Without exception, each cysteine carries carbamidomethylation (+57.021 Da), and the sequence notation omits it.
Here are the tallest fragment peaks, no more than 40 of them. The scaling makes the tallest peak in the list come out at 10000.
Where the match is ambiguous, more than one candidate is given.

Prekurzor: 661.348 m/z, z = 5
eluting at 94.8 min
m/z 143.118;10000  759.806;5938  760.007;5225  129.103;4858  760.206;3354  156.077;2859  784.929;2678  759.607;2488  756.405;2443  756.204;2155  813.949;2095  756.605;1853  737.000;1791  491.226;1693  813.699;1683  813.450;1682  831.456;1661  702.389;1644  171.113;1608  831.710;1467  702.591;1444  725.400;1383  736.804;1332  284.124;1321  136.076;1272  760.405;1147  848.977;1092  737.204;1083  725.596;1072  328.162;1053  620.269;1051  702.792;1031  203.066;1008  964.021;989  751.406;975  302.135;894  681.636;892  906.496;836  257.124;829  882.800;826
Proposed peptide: DSVVEKLIFKPQDVVSIRAKDSDLEYATH (good)
Modified residues: none | Monoisotopic mass: 3301.7194 Da | Share of listed intensity explained: 15% | Bonds covered: 7 of 28 | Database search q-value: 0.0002 | Neutral mass: 3301.704 Da | Order taken from the database: D1-S2, V4-L24
What each peak is: Y immonium (136.076), y1 (156.077), b2 (203.066), y2 (257.124), b3-18 (284.124), b3 (302.135), y3 (328.162), y4 (491.226), y5 (620.269)

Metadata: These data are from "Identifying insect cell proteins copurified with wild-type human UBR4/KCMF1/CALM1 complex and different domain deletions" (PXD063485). The sample was taken from Trichoplusia ni. The sample: strain: High Five cells; material: purified recombinant human UBR4/KCMF1/CALM1 complex with copurified insect proteins; extract: HisTrap affinity and size-exclusion purification. Digestion was done with Asp-N. Recorded with HCD fragmentation (instrument: Orbitrap Exploris 480).